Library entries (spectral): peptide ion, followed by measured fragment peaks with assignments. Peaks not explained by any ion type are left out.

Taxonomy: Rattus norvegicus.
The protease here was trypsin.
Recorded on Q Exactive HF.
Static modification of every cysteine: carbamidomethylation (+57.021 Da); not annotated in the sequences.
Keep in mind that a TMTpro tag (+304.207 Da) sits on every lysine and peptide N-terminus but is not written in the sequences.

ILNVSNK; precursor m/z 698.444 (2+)
1395.881	100 [precursor]
418.298	33 [b1]
652.395	28 [y3]
645.425	25 [b3]
978.590	24 [y6]
744.494	21 [b4]
305.214	18 [cleaved tag]
865.506	17 [y5]
390.304	16 [a1]
531.382	15 [b2]
451.320	14 [y1]
751.463	11 [y4]
565.363	10 [y2]
831.525	9 [b5]
945.569	7 [b6]
716.499	6 [a4]
617.430	2 [a3]
961.562	2 [y6-17]
848.479	2 [y5-17]
927.553	2 [b6-18]
503.388	1 [a2]
813.516	1 [b5-18]
Confidence: very strong, 99%

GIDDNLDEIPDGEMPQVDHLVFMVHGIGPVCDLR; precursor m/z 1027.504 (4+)
1176.571	100 [b8]
819.417	96 [b5]
1123.567	51 [y10]
986.509	48 [y9]
1047.527	46 [b7]
2607.272	40 [b21]
932.501	39 [b6]
288.203	39 [y2]
816.403	38 [y7]
1289.655	36 [b9]
1500.746	35 [y13]
705.374	34 [b4]
1849.955	33 [y16]
590.347	27 [b3]
1599.817	24 [y14]
475.320	24 [b2]
2801.333	23 [y25-17]
399.151	21 [int(PDGE)]
1030.501	20 [b7-17]
1353.675	16 [y12]
1222.640	15 [y11]
245.077	15 [int(DE)]
1712.897	13 [y15]
1159.546	12 [b8-17]
929.485	11 [y8]
530.191	10 [int(PDGEM)]
759.381	10 [y6]
1148.576	10 [a8]
110.071	10 [Imm-H]
2289.161	9 [y20]
175.119	8 [y1]
440.214	8 [int(PQVD)]
690.357	7 [int(PQVDHL)]
270.108	7 [int(PDG)]
2272.155	7 [y20-17]
362.236	7 [b1]
213.087	7 [int(PD)]
1261.662	6 [a9]
226.119	6 [int(PQ)]
229.118	5 [int(ID)]
Confidence: very strong, 99%

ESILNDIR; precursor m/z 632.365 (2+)
288.203	100 [y2]
1263.725	54 [precursor]
976.527	37 [b6]
175.119	23 [y1]
634.373	14 [b3]
830.472	11 [y7]
747.457	9 [b4]
521.289	8 [b2]
434.257	7 [b1]
271.176	6 [y2-17]
305.214	5 [cleaved tag]
861.499	4 [b5]
158.092	3 [y1-17]
606.378	3 [a3]
343.161	3 [int(LND)]
959.506	3 [b6-17]
406.261	2 [a1]
403.228	2 [y3]
743.441	2 [y6]
630.357	2 [y5]
500.245	2 [y4-17]
201.123	2 [int(SI)]
386.203	1 [y3-17]
230.077	1 [int(ND)]
616.361	1 [b3-18]
503.277	1 [b2-18]
Confidence: very strong, 99%

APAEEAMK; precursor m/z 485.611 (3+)
451.320	100 [y1]
376.252	53 [b1]
673.384	49 [b4]
305.214	40 [cleaved tag]
544.342	34 [b3]
582.360	27 [y2]
802.424	13 [b5]
348.257	11 [a1]
653.400	8 [y3]
516.346	5 [a3]
Confidence: very strong, 99%

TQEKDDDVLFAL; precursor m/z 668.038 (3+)
1440.745	100 [b7]
1539.814	59 [b8]
120.081	32 [Imm-F]
1652.897	29 [b9]
1325.719	10 [b6]
1095.665	9 [b4]
1511.819	7 [a8]
1624.903	6 [a9]
203.139	6 [y2]
1210.692	5 [b5]
191.118	4 [int(FA-28)]
219.113	4 [int(FA)]
1422.733	4 [b7-18]
406.262	3 [b1]
534.319	3 [b2]
778.390	2 [int(KDDD)]
233.165	2 [int(LF-28)]
1799.966	2 [b10]
1521.800	2 [b8-18]
261.160	2 [int(LF)]
346.088	2 [int(DDD)]
516.310	2 [b2-18]
907.432	1 [y8]
1078.638	1 [b4-17]
1634.884	1 [b9-18]
305.214	1 [cleaved tag]
1468.782	1 [y10]
1771.969	1 [a10]
231.061	1 [int(DD)]
Confidence: very strong, 99%

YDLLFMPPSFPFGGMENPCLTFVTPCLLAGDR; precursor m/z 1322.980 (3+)
956.541	100 [b5]
1087.581	93 [b6]
901.455	60 [y8]
1002.503	55 [y9]
809.473	55 [b4]
1719.855	32 [y15]
1349.689	29 [y12]
1248.640	26 [y11]
696.389	25 [b3]
1101.572	22 [y10]
583.304	20 [b2]
928.546	11 [a5]
1059.587	10 [a6]
258.091	9 [int(PC)]
1462.771	9 [y13]
175.119	9 [y1]
418.204	8 [y4]
120.081	7 [Imm-F]
371.175	7 [int(PCL)]
429.213	7 [int(PPSF)]
619.253	6 [int(PFGGME)]
781.477	6 [a4]
1833.895	5 [y16]
347.167	5 [y3]
468.278	5 [b1]
531.288	5 [y5]
472.222	4 [int(PCLT)]
1622.805	4 [y14]
264.134	4 [int(PPS-18)]
673.335	3 [int(PPSFPF)]
282.145	3 [int(PPS)]
668.394	3 [a3]
359.171	3 [int(PFGG)]
884.430	3 [y8-17]
1701.844	3 [y15-18]
2863.333	3 [y26-17]
1515.788	3 [b10]
787.378	3 [y7-17]
230.096	2 [int(PC-28)]
644.373	2 [y6]
490.211	2 [int(PFGGM)]
Confidence: very strong, 99%